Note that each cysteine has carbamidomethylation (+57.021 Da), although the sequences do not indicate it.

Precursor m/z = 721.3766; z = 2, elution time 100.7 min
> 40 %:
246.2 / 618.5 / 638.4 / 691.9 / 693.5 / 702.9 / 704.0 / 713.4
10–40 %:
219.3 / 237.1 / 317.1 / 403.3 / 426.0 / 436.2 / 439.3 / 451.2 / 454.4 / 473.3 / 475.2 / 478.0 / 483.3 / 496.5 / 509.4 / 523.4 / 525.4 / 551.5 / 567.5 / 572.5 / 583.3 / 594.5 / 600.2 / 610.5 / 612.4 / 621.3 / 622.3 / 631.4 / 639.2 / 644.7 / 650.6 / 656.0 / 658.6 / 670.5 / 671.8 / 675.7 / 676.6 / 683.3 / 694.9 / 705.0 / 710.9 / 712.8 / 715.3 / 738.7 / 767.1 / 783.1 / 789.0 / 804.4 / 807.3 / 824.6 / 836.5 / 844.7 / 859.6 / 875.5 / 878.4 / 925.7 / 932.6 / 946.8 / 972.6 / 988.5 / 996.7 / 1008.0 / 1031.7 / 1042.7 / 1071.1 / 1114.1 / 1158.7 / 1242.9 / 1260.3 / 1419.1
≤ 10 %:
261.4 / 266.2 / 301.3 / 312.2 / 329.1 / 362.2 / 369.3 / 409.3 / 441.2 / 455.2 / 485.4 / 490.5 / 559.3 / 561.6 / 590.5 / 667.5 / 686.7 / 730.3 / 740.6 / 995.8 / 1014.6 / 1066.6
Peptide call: GLLGLIASVCEFY [good]
PTMs: only the fixed ones | Elemental formula: C67H104N14O19S | Calculated mass: 1440.7323 Da | Share of listed intensity explained: 16% | Bonds covered: 6 of 12 | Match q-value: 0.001
Fragment annotation: 329.1 is y2, 618.5 is y4, 804.4 is y6, 875.5 is y7, 988.5 is y8, 1158.7 is y10, 454.4 is b5, 567.5 is b6, 638.4 is b7, 824.6 is b9, 312.2 is y2-NH3, 266.2 is b3-H2O, 712.8 is prec-H2O 2+

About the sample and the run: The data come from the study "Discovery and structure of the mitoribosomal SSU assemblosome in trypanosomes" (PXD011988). Sampled organism(s): Trypanosoma brucei brucei TREU927. Sample conditions: strain: TREU927; material: affinity-purified mitoribosomal small subunit assembly intermediate. enzyme=trypsin. Run on LTQ Orbitrap Elite. The fragment scans are low resolution (about ±0.5 m/z).